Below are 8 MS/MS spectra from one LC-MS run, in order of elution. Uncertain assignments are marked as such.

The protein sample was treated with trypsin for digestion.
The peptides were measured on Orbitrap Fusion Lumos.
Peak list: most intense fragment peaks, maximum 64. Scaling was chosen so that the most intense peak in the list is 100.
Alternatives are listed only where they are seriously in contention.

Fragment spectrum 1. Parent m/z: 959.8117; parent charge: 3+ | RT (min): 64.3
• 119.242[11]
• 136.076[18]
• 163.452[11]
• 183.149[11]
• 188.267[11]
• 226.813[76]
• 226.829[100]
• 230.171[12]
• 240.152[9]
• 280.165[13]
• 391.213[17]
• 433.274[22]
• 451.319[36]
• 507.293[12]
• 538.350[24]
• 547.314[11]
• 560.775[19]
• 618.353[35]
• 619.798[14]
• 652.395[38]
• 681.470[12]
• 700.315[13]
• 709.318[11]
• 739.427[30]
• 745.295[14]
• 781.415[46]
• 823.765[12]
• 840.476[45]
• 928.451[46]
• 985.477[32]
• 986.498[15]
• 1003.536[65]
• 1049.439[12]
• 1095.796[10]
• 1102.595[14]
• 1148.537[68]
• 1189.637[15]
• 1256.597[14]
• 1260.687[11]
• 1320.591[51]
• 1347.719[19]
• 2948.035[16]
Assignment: [TMTpro]-QGGAYM[Oxidation]GYN[Deamidated]GPLSASVYTSNSK[TMTpro], 90%
Share of listed intensity explained: 60%
Organism: Bdellovibrio bacteriovorus
Residues the ladder does not order: N9-G10, P11-L12
Annotation: 136.076 (imm. Y); 433.274 (b1); 451.319 (y1); 538.350 (y2); 547.314 (b3); 618.353 (b4); 652.395 (y3); 739.427 (y4); 781.415 (b5); 840.476 (y5); 928.451 (b6); 985.477 (b7); 986.498 (y6-NH3); 1003.536 (y6); 1102.595 (y7); 1148.537 (b8); 1189.637 (y8); 1260.687 (y9); 1320.591 (b10); 1347.719 (y10)

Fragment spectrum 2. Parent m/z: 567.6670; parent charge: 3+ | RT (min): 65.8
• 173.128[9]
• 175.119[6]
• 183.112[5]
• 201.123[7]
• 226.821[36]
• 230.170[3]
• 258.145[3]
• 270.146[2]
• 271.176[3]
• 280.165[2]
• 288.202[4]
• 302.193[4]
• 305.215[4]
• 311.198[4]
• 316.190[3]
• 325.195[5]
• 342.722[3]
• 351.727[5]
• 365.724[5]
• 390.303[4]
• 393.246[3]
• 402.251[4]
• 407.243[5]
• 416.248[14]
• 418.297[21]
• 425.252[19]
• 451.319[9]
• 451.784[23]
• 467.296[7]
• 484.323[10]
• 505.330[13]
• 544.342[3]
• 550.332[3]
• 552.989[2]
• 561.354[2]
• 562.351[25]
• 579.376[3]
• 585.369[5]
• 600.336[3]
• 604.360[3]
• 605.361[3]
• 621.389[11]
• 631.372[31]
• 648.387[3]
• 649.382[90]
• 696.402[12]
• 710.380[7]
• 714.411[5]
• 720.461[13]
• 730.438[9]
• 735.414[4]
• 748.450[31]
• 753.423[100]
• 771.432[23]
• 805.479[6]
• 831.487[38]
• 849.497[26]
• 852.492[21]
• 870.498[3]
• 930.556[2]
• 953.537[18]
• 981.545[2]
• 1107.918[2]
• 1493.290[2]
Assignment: [TMTpro]-LSGSVTVGE[Dehydrated]TPVIR, 45%; or [TMTpro]-LSGSVTVGET[Dehydrated]PVIR, 20%
Localization is not certain.
Annotation under the best match: 173.128 (internal VT-CO); 175.119 (y1); 183.112 (internal VT-H2O); 201.123 (internal VT); 258.145 (internal TVG); 271.176 (y2-NH3); 288.202 (y2); 305.215 (tag ion); 390.303 (a1); 418.297 (b1); 467.296 (y4-NH3); 484.323 (y4); 505.330 (b2); 544.342 (b3-H2O); 562.351 (b3); 585.369 (y5); 621.389 (a4); 631.372 (b4-H2O); 649.382 (b4); 696.402 (y6); 720.461 (a5); 730.438 (b5-H2O); 735.414 (y7-H2O); 748.450 (b5); 753.423 (y7); 831.487 (b6-H2O); 849.497 (b6); 852.492 (y8); 930.556 (b7-H2O); 953.537 (y9)

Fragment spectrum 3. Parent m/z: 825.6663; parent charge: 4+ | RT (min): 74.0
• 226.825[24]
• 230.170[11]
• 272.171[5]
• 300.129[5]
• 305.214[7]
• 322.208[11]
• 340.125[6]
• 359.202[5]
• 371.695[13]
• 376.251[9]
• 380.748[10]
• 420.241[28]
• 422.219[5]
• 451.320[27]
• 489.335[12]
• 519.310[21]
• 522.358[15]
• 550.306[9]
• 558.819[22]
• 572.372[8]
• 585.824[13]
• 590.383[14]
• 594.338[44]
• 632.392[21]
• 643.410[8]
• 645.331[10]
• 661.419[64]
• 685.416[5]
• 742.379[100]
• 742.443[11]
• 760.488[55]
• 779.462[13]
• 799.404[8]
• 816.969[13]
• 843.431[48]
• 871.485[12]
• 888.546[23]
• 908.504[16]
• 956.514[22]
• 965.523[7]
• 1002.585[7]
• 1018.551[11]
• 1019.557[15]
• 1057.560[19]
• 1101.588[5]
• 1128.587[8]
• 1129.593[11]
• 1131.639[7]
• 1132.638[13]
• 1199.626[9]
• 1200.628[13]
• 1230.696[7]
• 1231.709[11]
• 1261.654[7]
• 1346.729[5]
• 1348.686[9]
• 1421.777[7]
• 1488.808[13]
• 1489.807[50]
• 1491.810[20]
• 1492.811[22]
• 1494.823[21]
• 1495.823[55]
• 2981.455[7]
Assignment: [TMTpro]-ALTAVQNNAVDSGQDYSGFTLTPSAQSPR, 99%
Share of listed intensity explained: 42%
Residues the ladder does not order: N8-S12, G13-Y16, G18-F19, S24-Q26, P28-R29
Annotation: 272.171 (y2); 300.129 (internal NNA); 305.214 (tag ion); 359.202 (y3); 371.695 (y7++); 376.251 (b1); 422.219 (y8++); 489.335 (b2); 572.372 (b3-H2O); 590.383 (b3); 643.410 (b4-H2O); 645.331 (y6); 661.419 (b4); 742.379 (y7); 760.488 (b5); 843.431 (y8); 888.546 (b6); 956.514 (y9); 1002.585 (b7); 1057.560 (y10); 1261.654 (y12); 1348.686 (y13); 1488.808 (b12)

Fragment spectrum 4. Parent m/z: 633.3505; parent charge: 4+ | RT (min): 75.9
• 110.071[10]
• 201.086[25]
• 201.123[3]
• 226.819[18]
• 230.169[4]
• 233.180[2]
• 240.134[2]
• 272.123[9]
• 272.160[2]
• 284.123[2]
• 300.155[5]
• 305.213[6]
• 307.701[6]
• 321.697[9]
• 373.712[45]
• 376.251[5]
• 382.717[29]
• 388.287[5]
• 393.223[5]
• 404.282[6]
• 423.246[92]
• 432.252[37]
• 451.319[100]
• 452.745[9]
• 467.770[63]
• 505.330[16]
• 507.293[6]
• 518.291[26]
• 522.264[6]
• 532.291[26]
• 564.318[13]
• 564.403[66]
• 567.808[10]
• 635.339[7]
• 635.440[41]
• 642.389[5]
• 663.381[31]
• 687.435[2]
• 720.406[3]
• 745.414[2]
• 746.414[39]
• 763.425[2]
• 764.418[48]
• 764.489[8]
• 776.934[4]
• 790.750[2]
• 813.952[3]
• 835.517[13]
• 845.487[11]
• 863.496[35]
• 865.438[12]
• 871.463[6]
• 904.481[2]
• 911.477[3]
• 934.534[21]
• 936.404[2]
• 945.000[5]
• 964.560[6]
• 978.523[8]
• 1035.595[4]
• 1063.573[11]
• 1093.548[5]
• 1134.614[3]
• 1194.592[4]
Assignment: [TMTpro]-VTHFDK[TMTpro]TDITELEAFR, 90%
Share of listed intensity explained: 15%
Residues the ladder does not order: T10-L12, A14-R16
Annotation: 110.071 (imm. H); 305.213 (tag ion); 321.697 (b3++); 393.223 (y3); 404.282 (b1); 452.745 (b5++); 505.330 (b2); 518.291 (b8+++); 522.264 (y4); 642.389 (b3); 776.934 (b8++); 813.952 (y11++); 865.438 (y7); 871.463 (y12++); 904.481 (b5); 945.000 (y13++); 978.523 (y8); 1093.548 (y9); 1194.592 (y10)

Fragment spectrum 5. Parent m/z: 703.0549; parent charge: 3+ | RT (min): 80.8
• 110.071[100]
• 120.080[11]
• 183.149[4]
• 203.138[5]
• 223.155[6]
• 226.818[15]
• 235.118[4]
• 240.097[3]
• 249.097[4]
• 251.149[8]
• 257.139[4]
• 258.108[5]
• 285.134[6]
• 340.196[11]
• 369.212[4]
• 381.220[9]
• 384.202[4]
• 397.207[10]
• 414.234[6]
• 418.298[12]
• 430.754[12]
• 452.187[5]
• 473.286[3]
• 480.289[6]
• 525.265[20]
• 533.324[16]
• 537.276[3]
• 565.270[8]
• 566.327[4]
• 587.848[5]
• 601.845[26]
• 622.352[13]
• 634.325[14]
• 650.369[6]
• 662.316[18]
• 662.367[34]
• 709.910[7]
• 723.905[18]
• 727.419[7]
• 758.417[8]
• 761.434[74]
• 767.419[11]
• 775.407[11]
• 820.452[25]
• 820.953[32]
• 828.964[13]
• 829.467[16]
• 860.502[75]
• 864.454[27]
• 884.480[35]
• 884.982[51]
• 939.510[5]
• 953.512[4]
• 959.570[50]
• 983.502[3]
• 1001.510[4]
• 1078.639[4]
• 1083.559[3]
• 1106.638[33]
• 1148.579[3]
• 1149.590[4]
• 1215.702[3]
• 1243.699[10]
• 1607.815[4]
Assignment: [TMTpro]-IDEVVVFHPLGEQHIA, 99%
Share of listed intensity explained: 74%
Residues the ladder does not order: G11-E12, I15-A16
Annotation: 110.071 (imm. H); 120.080 (imm. F); 203.138 (y2); 223.155 (internal HI-CO); 235.118 (internal HP); 240.097 (internal EQ-H2O); 251.149 (internal HI); 257.139 (internal FH-CO); 258.108 (internal EQ); 285.134 (internal FH); 340.196 (y3); 384.202 (y7++); 397.207 (internal PLGE); 418.298 (b1); 452.187 (internal GEQH); 525.265 (internal PLGEQ); 533.324 (b2); 622.352 (b8++); 662.367 (b3); 727.419 (b10++); 761.434 (b4); 820.452 (b12++); 820.953 (b12++ 13C); 860.502 (b5); 864.454 (y8); 884.480 (b13++); 884.982 (b13++ 13C); 959.570 (b6); 983.502 (y9-H2O); 1001.510 (y9); 1078.639 (a7); 1106.638 (b7); 1148.579 (y10); 1149.590 (y10 13C); 1215.702 (a8); 1243.699 (b8)

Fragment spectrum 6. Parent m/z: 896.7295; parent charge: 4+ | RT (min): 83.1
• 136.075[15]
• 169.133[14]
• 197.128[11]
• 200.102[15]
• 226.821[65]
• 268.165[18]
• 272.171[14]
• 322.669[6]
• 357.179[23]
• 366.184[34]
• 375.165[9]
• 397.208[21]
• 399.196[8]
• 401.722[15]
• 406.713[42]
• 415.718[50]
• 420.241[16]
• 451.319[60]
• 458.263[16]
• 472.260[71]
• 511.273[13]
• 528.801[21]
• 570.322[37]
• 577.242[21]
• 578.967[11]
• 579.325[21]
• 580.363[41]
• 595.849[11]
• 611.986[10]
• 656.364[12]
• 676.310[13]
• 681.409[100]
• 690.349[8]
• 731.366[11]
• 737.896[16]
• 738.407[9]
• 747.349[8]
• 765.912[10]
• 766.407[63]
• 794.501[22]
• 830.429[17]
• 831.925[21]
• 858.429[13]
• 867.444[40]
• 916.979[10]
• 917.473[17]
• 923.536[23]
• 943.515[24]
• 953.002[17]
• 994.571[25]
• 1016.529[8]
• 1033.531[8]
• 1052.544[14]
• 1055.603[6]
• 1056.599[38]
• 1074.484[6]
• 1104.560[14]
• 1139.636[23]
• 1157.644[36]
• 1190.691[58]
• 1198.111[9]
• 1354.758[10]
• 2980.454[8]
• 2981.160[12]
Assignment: [TMTpro]-N[Deamidated]SHSVIITPGYGMAVAQAQYPVAEITEK[TMTpro], 99%
Share of listed intensity explained: 77%
Residues the ladder does not order: S2-H3, P9-G10, A16-Q17, A18-Y20, P21-V22, E24-I25
Annotation: 136.075 (imm. Y); 169.133 (internal PV-CO); 197.128 (internal PV); 200.102 (internal AQ); 268.165 (internal PVA); 322.669 (b3++); 357.179 (b4-H2O++); 366.184 (b4++); 375.165 (internal PGYG); 397.208 (internal PVAE); 399.196 (internal AQAQ); 406.713 (b5-H2O++); 415.718 (b5++); 420.241 (b1); 451.319 (y1); 472.260 (b6++); 528.801 (b7++); 570.322 (b8-H2O++); 577.242 (internal PGYGMA); 579.325 (b8++); 580.363 (y2); 595.849 (y8++); 656.364 (b10++); 681.409 (y3); 731.366 (b4); 737.896 (b11++); 766.407 (b12++); 830.429 (b5); 831.925 (b13++); 867.444 (b14++); 916.979 (b15++); 917.473 (b15++ 13C); 923.536 (y5); 943.515 (b6); 994.571 (y6); 1016.529 (b17++); 1056.599 (b7); 1139.636 (b8-H2O); 1157.644 (b8); 1190.691 (y8)

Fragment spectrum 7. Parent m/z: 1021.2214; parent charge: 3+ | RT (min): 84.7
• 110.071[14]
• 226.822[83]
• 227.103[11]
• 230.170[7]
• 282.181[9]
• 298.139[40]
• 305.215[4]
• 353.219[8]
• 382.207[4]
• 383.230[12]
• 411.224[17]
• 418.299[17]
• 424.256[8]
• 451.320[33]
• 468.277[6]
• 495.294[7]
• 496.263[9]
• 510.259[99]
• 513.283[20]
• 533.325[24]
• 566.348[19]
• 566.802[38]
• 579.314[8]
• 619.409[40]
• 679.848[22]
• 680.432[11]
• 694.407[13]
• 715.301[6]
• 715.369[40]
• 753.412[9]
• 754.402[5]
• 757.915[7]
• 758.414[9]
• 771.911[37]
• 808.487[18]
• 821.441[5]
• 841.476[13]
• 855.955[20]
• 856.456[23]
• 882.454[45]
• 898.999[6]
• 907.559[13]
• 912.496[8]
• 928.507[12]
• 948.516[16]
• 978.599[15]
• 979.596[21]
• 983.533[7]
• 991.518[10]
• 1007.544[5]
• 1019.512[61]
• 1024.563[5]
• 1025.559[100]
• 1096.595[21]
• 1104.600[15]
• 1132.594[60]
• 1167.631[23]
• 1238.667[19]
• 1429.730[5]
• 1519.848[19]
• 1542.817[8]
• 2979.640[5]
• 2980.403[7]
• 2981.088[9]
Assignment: [TMTpro]-LN[Deamidated]GYEHIPEALPALAAAPSFQDK[TMTpro], 99%
Share of listed intensity explained: 75%
Organism: Bdellovibrio bacteriovorus
Residues the ladder does not order: G3-Y4, P8-E9, P12-A13
Annotation: 110.071 (imm. H); 227.103 (internal PE); 282.181 (internal ALP); 298.139 (internal PEA); 305.215 (tag ion); 353.219 (internal ALPA); 411.224 (internal IPEA); 418.299 (b1); 424.256 (internal PALAA); 451.320 (y1); 495.294 (internal PALAAA); 510.259 (b6++); 513.283 (y6++); 533.325 (b2); 566.348 (y2); 566.802 (b7++); 579.314 (internal PEALPA); 679.848 (b9++); 694.407 (y3); 715.369 (b10++); 753.412 (b4); 771.911 (b11++); 841.476 (y4); 855.955 (b13++); 856.456 (b13++ 13C); 882.454 (b5); 912.496 (b14++); 928.507 (y5); 983.533 (b16++); 991.518 (a6); 1007.544 (y6-H2O); 1019.512 (b6); 1025.559 (y6); 1096.595 (y7); 1104.600 (a7); 1132.594 (b7); 1167.631 (y8); 1238.667 (y9); 1429.730 (b10); 1519.848 (y12); 1542.817 (b11)

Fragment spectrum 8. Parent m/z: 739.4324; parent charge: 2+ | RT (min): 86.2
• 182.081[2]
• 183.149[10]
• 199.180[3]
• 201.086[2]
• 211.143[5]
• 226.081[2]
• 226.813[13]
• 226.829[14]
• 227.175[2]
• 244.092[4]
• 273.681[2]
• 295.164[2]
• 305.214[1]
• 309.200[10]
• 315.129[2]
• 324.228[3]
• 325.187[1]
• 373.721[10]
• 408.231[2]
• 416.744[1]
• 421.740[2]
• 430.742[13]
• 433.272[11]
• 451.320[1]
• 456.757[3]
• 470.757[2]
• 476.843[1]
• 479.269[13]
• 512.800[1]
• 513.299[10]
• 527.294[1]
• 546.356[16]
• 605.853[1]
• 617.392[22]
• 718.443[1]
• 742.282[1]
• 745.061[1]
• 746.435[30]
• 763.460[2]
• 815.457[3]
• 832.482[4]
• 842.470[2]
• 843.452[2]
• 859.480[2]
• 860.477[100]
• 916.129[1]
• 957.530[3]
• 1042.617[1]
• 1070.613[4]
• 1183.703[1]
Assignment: [TMTpro]-QIAENPILLY, 99%
Share of listed intensity explained: 68%
Residues the ladder does not order: none
Annotation: 182.081 (y1); 183.149 (internal PI-CO); 199.180 (internal IL-CO); 201.086 (internal AE); 211.143 (internal PI); 226.081 (internal EN-H2O); 227.175 (internal IL); 244.092 (internal EN); 295.164 (y2); 305.214 (tag ion); 315.129 (internal AEN); 324.228 (internal PIL); 325.187 (internal NPI); 433.272 (b1); 546.356 (b2); 617.392 (b3); 718.443 (a4); 746.435 (b4); 832.482 (a5); 842.470 (b5-H2O); 843.452 (b5-NH3); 860.477 (b5); 957.530 (b6); 1042.617 (a7); 1070.613 (b7); 1183.703 (b8)